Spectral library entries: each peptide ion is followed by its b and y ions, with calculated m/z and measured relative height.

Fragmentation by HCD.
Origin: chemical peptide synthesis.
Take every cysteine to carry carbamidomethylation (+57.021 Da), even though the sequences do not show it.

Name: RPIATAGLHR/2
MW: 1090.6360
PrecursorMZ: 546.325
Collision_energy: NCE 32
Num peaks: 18
175.119 100 y1
254.161 2 b2
312.178 5 y2
367.245 2 b3
425.262 2 y3
459.269 14 b9^2
468.275 24 y9^2
482.283 5 y4
539.330 3 b5
553.320 6 y5
610.367 2 b6
654.368 8 y6
667.389 7 b7
725.405 16 y7
780.473 29 b8
838.489 11 y8
917.532 59 b9
935.542 96 y9

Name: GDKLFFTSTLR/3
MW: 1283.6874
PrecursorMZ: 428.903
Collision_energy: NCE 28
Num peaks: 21
173.056 4 b2
175.119 12 y1
195.129 1 y3^2
238.645 3 y4^2
281.155 1 b5^2
288.203 15 y2
289.169 4 y5^2
301.151 4 b3
354.689 1 b6^2
389.251 37 y3
405.213 5 b7^2
414.235 12 b4
476.283 100 y4
556.827 2 y9^2
561.303 38 b5
577.330 59 y5
708.372 24 b6
724.399 7 y6
809.419 2 b7
871.467 1 y7
984.551 1 y8

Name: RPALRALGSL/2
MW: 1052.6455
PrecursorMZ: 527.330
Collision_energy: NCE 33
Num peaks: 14
132.102 16 y1
219.134 17 y2
276.155 6 y3
297.695 11 b5^2
325.198 4 b3
333.214 3 b6^2
389.756 4 b7^2
418.267 7 b8^2
438.282 4 b4
449.279 15 y9^2
461.783 21 b9^2
729.462 5 y7
800.499 12 y8
897.552 100 y9

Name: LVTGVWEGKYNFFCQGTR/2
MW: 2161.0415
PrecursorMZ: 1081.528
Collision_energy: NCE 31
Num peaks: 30
175.119 17 y1
213.160 42 b2
276.167 3 y2
314.207 19 b3
333.188 26 y3
371.229 98 b4
461.247 22 y4
470.297 45 b5
621.277 40 y5
656.377 25 b6
689.322 14 y11^2
753.843 12 y12^2
768.346 48 y6
785.419 27 b7
842.441 5 b8
846.883 68 y13^2
896.417 14 y14^2
915.414 38 y7
924.928 33 y15^2
970.536 4 b9
975.452 81 y16^2
1024.986 9 y17^2
1029.457 75 y8
1133.599 16 b10
1192.520 100 y9
1247.642 4 b11
1320.615 18 y10
1377.637 98 y11
1506.679 41 y12
1692.759 25 y13

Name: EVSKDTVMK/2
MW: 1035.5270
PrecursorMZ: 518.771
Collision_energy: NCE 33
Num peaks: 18
147.113 55 y1
229.118 13 b2
278.153 44 y2
316.150 6 b3
361.199 5 y6^2
377.222 6 y3
404.715 28 y7^2
444.245 7 b4
454.250 15 y8^2
478.269 20 y4
559.272 5 b5
593.296 31 y5
660.320 6 b6
721.391 16 y6
759.388 10 b7
808.423 100 y7
890.429 5 b8
907.492 5 y8

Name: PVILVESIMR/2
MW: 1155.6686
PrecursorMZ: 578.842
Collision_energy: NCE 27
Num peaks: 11
175.119 23 y1
197.128 72 b2
310.213 41 b3
423.297 26 b4
506.276 16 y4
522.365 6 b5
635.318 38 y5
734.387 69 y6
847.471 66 y7
960.555 100 y8
1059.623 18 y9

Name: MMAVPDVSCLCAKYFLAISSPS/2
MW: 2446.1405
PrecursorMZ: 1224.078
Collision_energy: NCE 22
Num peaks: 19
203.103 56 y2
290.135 24 y3
334.125 58 b3
377.167 9 y4
433.194 71 b4
490.251 36 y5
561.288 24 y6
674.372 10 y7
744.342 21 b7
887.395 7 b15^2
943.937 7 b16^2
979.456 40 b17^2
1007.984 75 y18^2
1035.998 100 b18^2
1057.518 30 y19^2
1079.514 29 b19^2
1104.489 8 b10
1123.030 36 b20^2
1171.556 7 b21^2

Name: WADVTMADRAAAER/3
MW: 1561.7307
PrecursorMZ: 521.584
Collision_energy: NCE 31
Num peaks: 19
175.119 11 y1
188.103 1 y3^2
258.124 7 b2
337.191 14 y6^2
373.151 5 b3
375.199 1 y3
394.704 1 y7^2
430.223 4 y8^2
446.236 1 y4
472.219 1 b4
495.743 15 y9^2
517.273 2 y5
546.267 37 y10^2
595.801 40 y11^2
653.314 100 y12^2
673.374 1 y6
688.833 88 y13^2
694.817 1 b13^2
704.307 2 b6

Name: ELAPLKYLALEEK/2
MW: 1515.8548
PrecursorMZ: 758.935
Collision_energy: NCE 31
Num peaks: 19
147.113 30 y1
243.134 57 b2
276.155 39 y2
314.171 12 b3
405.198 13 y3
464.779 6 b8^2
497.284 9 y8^2
518.282 14 y4
589.319 19 y5
602.353 100 y10^2
637.871 54 y11^2
702.403 20 y6
865.467 45 y7
928.550 21 b8
993.562 42 y8
999.587 15 b9
1106.646 18 y9
1203.698 69 y10
1274.735 11 y11

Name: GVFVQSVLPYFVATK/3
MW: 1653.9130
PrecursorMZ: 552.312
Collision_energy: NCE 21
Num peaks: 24
147.113 1 y1
157.097 25 b2
283.171 1 y5^2
304.166 13 b3
319.198 1 y3
403.234 6 b4
413.229 79 y7^2
418.266 2 y4
469.771 19 y8^2
531.293 2 b5
562.821 1 y10^2
565.334 6 y5
618.325 20 b6
626.850 10 y11^2
676.385 3 y12^2
717.393 35 b7
728.398 7 y6
749.919 12 y13^2
825.451 100 y7
830.477 9 b8
938.535 23 y8
1037.603 1 y9
1124.635 7 y10
1252.694 2 y11

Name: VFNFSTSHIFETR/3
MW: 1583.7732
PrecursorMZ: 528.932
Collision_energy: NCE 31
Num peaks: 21
175.119 10 y1
247.144 42 b2
276.167 70 y2
361.187 11 b3
401.714 24 y6^2
405.209 13 y3
445.230 16 y7^2
495.754 25 y8^2
508.255 3 b4
539.270 68 y9^2
552.278 71 y4
595.287 1 b5
612.804 65 y10^2
665.362 57 y5
669.826 100 y11^2
743.360 51 y12^2
802.421 41 y6
889.453 42 y7
990.500 39 y8
1077.532 72 y9
1224.601 12 y10